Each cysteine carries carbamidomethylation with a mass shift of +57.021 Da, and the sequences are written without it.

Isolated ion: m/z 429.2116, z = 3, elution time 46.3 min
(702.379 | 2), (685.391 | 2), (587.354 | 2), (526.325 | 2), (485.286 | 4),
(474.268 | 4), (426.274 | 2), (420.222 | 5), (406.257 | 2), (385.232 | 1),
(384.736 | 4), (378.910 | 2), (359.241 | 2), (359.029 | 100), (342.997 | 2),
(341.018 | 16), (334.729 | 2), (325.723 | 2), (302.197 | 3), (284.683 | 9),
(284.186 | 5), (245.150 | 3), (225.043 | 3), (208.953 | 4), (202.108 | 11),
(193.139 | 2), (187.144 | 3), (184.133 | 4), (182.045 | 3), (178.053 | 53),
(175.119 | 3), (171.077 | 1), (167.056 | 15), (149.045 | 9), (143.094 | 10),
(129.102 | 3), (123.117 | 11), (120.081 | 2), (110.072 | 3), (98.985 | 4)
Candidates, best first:
1. DM[Oxidation]AIHDLDIAR [0.90]
Mods: oxidation on M2 | Molecular formula: C53H88N16O19S | Mass error: -0.2 ppm | From protein: Oxidoreductase, NAD-binding, myo-inositol 2-dehydrogenase (Esi_0110_0059, D7FHR9) | Residues: 196-206 | Taxon: Ectocarpus siliculosus | Observed mass: 1284.613 Da
Annotation: immonium H 110.072; y1+ 175.119; y3+ 359.241; y7++ 420.222; y4+ 474.268; y5+ 587.354; y6+ 702.379

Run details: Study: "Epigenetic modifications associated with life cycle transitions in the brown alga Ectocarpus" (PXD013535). Sample from Ectocarpus siliculosus. Conditions of this sample: strain: Ec32; material: histones from isolated nuclei; extract: acid-extracted histones, SDS-PAGE gel band, protease digest. Peptides were produced with trypsin as the protease. Acquisition details: instrument Q Exactive HF-X, fragmentation HCD.